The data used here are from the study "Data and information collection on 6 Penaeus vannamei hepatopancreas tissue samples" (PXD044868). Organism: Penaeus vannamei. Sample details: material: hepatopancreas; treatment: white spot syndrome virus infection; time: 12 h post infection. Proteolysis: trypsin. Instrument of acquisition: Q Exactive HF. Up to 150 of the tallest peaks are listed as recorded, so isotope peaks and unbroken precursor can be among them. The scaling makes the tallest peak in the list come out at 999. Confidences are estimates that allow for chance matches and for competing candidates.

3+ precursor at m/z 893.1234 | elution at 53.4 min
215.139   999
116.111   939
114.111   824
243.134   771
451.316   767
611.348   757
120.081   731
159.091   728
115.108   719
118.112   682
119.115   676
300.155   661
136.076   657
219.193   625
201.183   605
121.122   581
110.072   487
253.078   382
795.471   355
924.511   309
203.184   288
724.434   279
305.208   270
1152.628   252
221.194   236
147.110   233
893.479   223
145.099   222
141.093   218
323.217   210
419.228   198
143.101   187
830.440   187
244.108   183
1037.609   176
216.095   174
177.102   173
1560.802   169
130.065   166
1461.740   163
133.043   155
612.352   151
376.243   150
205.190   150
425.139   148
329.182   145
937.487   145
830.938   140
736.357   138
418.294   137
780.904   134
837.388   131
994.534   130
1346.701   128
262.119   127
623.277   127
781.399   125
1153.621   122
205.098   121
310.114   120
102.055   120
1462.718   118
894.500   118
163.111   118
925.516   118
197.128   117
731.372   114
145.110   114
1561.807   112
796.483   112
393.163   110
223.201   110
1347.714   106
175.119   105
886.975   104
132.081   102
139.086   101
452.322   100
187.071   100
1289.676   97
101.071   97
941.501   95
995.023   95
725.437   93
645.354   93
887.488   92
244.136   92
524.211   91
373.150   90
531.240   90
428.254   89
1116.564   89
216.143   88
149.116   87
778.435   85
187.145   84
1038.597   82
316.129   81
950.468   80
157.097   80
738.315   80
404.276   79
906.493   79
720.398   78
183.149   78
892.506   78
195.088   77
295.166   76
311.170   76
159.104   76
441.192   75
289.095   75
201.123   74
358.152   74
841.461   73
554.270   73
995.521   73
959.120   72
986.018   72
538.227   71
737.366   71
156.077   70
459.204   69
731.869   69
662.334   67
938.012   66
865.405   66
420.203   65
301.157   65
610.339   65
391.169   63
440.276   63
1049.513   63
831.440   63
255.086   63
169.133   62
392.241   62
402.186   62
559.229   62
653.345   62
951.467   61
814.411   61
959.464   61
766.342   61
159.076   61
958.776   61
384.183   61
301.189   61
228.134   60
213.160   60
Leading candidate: LEGFGWNTLVVDGHDIEAIC[Carbamidomethyl]K[iTRAQ8plex], almost certain, 99%
Molecular formula: C113[13C]7H185N30[15N]O36S
Monoisotopic mass: 2676.3524 Da
Error: -1.5 ppm
Explained intensity: 57%
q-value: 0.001
Residues whose order the peaks leave open: L1-E2, F4-W6
Interpreted peaks: 102.055 [imm E], 110.072 [imm H], 114.111 [reporter], 115.108 [reporter], 116.111 [reporter], 118.112 [reporter], 119.115 [reporter], 121.122 [reporter], 133.043 [imm C(cam)], 159.076 [int. EG-CO], 159.091 [imm W], 177.102 [int. GF-CO], 187.071 [int. EG], 195.088 [int. GH], 205.098 [int. GF], 213.160 [int. LV], 215.139 [a2], 216.143 [a2 iso1], 243.134 [b2], 244.108 [int. GW], 244.136 [b2 iso1], 262.119 [int. GFG], 300.155 [b3], 301.157 [b3 iso1], 310.114 [int. DGH], 311.170 [int. NTL-H2O], 329.182 [int. NTL], 358.152 [int. GWN], 425.139 [int. DGHD], 428.254 [int. NTLV], 451.316 [y1], 452.322 [y1 iso1], 611.348 [y2], 612.352 [y2 iso1], 645.354 [y8++], 724.434 [y3], 725.437 [y3 iso1], 731.372 [y10++], 731.869 [y10++ iso1], 778.435 [y4-NH3], 780.904 [y11++], 781.399 [y11++ iso1], 795.471 [y4], 830.440 [y12++], 830.938 [y12++ iso1], 831.440 [y12++ iso2], 886.975 [y13++], 906.493 [y5-H2O], 924.511 [y5], 925.516 [y5 iso1], 937.487 [y14++], 986.018 [y15-NH3++], 994.534 [y15++], 1037.609 [y6], 1152.628 [y7], 1289.676 [y8], 1346.701 [y9], 1347.714 [y9 iso1], 1461.740 [y10], 1560.802 [y11], 1561.807 [y11 iso1]